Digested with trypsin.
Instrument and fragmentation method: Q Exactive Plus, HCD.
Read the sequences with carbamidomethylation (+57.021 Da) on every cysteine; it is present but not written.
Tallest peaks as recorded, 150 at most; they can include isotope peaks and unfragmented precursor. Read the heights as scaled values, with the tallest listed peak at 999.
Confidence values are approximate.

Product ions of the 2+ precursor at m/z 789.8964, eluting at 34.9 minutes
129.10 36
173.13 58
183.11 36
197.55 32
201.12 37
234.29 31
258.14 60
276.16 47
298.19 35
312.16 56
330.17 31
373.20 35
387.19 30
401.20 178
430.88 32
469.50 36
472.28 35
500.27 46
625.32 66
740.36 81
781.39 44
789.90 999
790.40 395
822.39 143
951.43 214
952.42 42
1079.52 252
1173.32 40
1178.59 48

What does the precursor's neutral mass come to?
1577.778 Da [(m/z − 1.00728) × 2].

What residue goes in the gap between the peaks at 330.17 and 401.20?
Gap of 71.03 observed, consistent with residue mass 71.04 for alanine (A).

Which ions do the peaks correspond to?
276.16,y2 +EK
822.39,y8
951.43,y9 +E
1079.52,y10 +K
1178.59,y11 +V
625.32,y12^2 +A
740.36,y14^2 +TE
201.12,b2 +VT
330.17,b3 +E
401.20,b4 +A
500.27,b5 +V
129.10,y1-H2O
258.14,y2-H2O
387.19,y3-H2O
183.11,b2-H2O
312.16,b3-H2O
173.13,a2
472.28,a5
781.39,parent-NH3^2
789.90,parent^2
790.40,parent^2 M+1

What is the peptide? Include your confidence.
VTEAVKETTGASEEK (99%)

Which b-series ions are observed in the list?
b2, b3, b4 and b5.

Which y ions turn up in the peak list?
y2, y8, y9, y10, y11, y12 and y14.